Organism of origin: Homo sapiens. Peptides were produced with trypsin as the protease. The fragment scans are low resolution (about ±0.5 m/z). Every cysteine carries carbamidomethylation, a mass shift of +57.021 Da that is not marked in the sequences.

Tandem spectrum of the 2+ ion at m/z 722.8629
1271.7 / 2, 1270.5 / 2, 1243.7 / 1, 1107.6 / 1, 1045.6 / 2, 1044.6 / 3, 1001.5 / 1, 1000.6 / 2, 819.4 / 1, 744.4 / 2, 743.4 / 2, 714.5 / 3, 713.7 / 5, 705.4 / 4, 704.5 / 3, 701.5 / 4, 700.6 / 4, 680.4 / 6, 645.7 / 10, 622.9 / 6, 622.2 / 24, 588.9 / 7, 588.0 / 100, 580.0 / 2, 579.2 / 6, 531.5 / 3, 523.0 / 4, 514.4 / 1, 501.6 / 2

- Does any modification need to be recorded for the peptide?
  Yes, the peptide has an acetaldehyde adduct on the N-terminus.

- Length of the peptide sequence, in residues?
  Residues: 12.

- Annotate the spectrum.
  y6 at 680.4; y9²⁺ at 531.5; y10²⁺ at 588.0; y11²⁺ at 645.7; b10 at 1107.6; y9-NH3 at 1044.6; parent-H2O²⁺ at 713.7; y9-NH3 isotope at 1045.6

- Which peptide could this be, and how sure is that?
  #1 (+26)-EDLPQRPSSAYR [85%]

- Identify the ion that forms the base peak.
  It is y10²⁺ at m/z 588.0: the last 10 residues (LPQRPSSAYR), charge 2+.

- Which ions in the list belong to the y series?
  y6, y9, y10 and y11.

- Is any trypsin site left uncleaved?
  The peptide contains none.

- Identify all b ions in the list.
  b10.